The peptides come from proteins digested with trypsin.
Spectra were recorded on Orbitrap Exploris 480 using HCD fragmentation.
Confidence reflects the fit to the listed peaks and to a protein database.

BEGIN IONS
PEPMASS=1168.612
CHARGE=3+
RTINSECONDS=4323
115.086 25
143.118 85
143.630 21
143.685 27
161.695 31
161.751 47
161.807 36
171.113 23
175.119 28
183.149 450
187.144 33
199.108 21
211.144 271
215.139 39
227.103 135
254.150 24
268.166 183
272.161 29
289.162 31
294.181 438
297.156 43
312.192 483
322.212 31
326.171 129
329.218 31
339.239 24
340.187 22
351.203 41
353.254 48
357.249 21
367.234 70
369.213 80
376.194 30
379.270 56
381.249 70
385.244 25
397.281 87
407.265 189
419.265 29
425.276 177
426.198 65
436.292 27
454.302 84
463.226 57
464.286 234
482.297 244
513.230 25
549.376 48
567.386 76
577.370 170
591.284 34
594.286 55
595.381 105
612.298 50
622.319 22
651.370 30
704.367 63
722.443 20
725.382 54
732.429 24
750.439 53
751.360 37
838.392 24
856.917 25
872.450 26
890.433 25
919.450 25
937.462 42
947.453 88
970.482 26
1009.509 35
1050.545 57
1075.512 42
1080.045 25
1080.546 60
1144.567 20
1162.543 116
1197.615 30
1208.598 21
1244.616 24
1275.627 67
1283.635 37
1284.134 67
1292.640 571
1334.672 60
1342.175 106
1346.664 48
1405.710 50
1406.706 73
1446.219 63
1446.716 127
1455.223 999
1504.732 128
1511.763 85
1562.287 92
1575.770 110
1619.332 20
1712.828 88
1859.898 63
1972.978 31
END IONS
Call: GIPITLPEVPAQESVIFHAGTALSQGGELQSSGGR 99%
PTMs: none
Chemical formula: C153H247N43O51
Bond coverage: 28 of 34
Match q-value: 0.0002
Ions assigned: 175.12 [y1]; 289.16 [y3]; 376.19 [y4]; 463.23 [y5]; 591.28 [y6]; 704.37 [y7]; 890.43 [y9]; 947.45 [y10]; 1075.51 [y11]; 1162.54 [y12]; 1275.63 [y13]; 1346.66 [y14]; 1504.73 [y16]; 1575.77 [y17]; 1712.83 [y18]; 856.92 [y18^2]; 1859.90 [y19]; 1972.98 [y20]; 1080.05 [y22^2]; 1144.57 [y23^2]; 1208.60 [y24^2]; 1292.64 [y26^2]; 1342.18 [y27^2]; 1406.71 [y28^2]; 1455.22 [y29^2]; 1511.76 [y30^2]; 1562.29 [y31^2]; 171.11 [b2]; 268.17 [b3]; 381.25 [b4]; 482.30 [b5]; 595.38 [b6]; 1283.64 [y26-H2O^2]; 1284.13 [y26-NH3^2]; 1446.22 [y29-H2O^2]; 1446.72 [y29-NH3^2]; 464.29 [b5-H2O]; 577.37 [b6-H2O]; 143.12 [a2]; 353.25 [a4]; 454.30 [a5]; 567.39 [a6]; 183.15 [int. IP-CO]; 187.14 [int. IT-CO]; 199.11 [int. PE-CO]; 211.14 [int. IP]; 215.14 [int. IT]; 227.10 [int. PE]; 254.15 [int. ALS-H2O]; 272.16 [int. ALS]; 294.18 [int. PIT-H2O]; 297.16 [int. PAQ]; 312.19 [int. PIT]; 326.17 [int. PEV]; 340.19 [int. LPE]; 425.28 [int. IPIT]; 426.20 [int. PAQE]; 513.23 [int. PAQES]; 612.30 [int. PAQESV]; 622.32 [int. PEVPAQ]; 651.37 [int. PITLPE]; 1080.55 [y22^2 M+1]